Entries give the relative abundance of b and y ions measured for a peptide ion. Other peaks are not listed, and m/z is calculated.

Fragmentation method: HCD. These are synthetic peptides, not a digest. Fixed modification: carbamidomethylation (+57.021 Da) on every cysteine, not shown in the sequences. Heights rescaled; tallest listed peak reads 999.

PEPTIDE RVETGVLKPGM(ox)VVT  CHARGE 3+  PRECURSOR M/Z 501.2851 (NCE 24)
Masse 120.066, Int. 140 y1
Masse 219.134, Int. 60 y2
Masse 272.148, Int. 10 b5++
Masse 321.682, Int. 30 b6++
Masse 378.224, Int. 10 b7++
Masse 385.219, Int. 10 b3
Masse 486.267, Int. 10 b4
Masse 519.309, Int. 40 b10++
Masse 543.289, Int. 100 b5
Masse 592.826, Int. 380 b11++
Masse 619.312, Int. 20 y6
Masse 642.357, Int. 999 b6
Masse 691.895, Int. 200 b13++
Masse 755.441, Int. 150 b7
Masse 883.536, Int. 20 b8

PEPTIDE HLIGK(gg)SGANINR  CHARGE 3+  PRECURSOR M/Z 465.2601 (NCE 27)
Masse 175.119, Int. 150 y1
Masse 251.150, Int. 719 b2
Masse 258.648, Int. 30 y4++
Masse 289.162, Int. 270 y2
Masse 332.200, Int. 190 b5++
Masse 364.234, Int. 220 b3
Masse 366.193, Int. 50 y7++
Masse 375.716, Int. 180 b6++
Masse 402.246, Int. 360 y3
Masse 404.227, Int. 50 b7++
Masse 421.256, Int. 140 b4
Masse 439.746, Int. 130 b8++
Masse 487.262, Int. 150 y8++
Masse 496.767, Int. 40 b9++
Masse 515.773, Int. 210 y9++
Masse 516.289, Int. 889 y4
Masse 553.309, Int. 50 b10++
Masse 572.315, Int. 320 y10++
Masse 587.326, Int. 450 y5
Masse 628.857, Int. 80 y11++
Masse 644.347, Int. 979 y6
Masse 663.394, Int. 90 b5
Masse 731.379, Int. 999 y7
Masse 750.426, Int. 40 b6
Masse 1030.539, Int. 50 y9

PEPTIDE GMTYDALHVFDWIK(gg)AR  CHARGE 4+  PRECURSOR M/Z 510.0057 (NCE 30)
Masse 175.119, Int. 60 y1
Masse 189.069, Int. 160 b2
Masse 244.651, Int. 20 y3++
Masse 246.156, Int. 210 y2
Masse 290.117, Int. 50 b3
Masse 301.193, Int. 70 y4++
Masse 394.232, Int. 40 y5++
Masse 488.294, Int. 999 y3
Masse 601.378, Int. 250 y4
Masse 643.344, Int. 170 y9++
Masse 699.886, Int. 40 y10++
Masse 735.404, Int. 90 y11++
Masse 787.457, Int. 100 y5
Masse 792.918, Int. 629 y12++
Masse 874.449, Int. 170 y13++
Masse 902.484, Int. 80 y6
Masse 1049.553, Int. 180 y7
Masse 1148.621, Int. 100 y8
Masse 1250.551, Int. 40 b11

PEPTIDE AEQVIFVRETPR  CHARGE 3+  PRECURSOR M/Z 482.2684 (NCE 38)
Masse 175.119, Int. 440 y1
Masse 201.087, Int. 330 b2
Masse 272.172, Int. 180 y2
Masse 329.146, Int. 130 b3
Masse 329.685, Int. 100 y5++
Masse 373.219, Int. 180 y3
Masse 379.219, Int. 220 y6++
Masse 452.754, Int. 739 y7++
Masse 502.262, Int. 190 y4
Masse 509.296, Int. 989 y8++
Masse 558.830, Int. 949 y9++
Masse 622.859, Int. 999 y10++
Masse 687.380, Int. 220 y11++
Masse 904.500, Int. 40 y7

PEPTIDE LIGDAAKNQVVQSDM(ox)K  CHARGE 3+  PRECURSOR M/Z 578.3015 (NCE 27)
Masse 227.175, Int. 140 b2
Masse 294.148, Int. 70 y2
Masse 456.251, Int. 20 b9++
Masse 496.207, Int. 40 y4
Masse 505.785, Int. 10 b10++
Masse 596.803, Int. 30 y10++
Masse 624.266, Int. 60 y5
Masse 632.322, Int. 40 y11++
Masse 667.840, Int. 90 y12++
Masse 723.334, Int. 110 y6
Masse 725.354, Int. 40 y13++
Masse 753.865, Int. 999 y14++
Masse 810.406, Int. 110 y15++
Masse 822.403, Int. 20 y7
Masse 911.495, Int. 20 b9
Masse 1010.563, Int. 10 b10
Masse 1064.504, Int. 30 y9

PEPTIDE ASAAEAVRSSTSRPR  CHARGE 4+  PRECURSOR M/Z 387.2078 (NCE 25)
Masse 159.076, Int. 90 b2
Masse 372.879, Int. 40 y10+++
Masse 415.893, Int. 70 y11+++
Masse 439.573, Int. 330 y12+++
Masse 463.252, Int. 999 y13+++
Masse 492.262, Int. 729 y14+++
Masse 558.815, Int. 30 y10++
Masse 623.337, Int. 50 y11++
Masse 658.855, Int. 60 y12++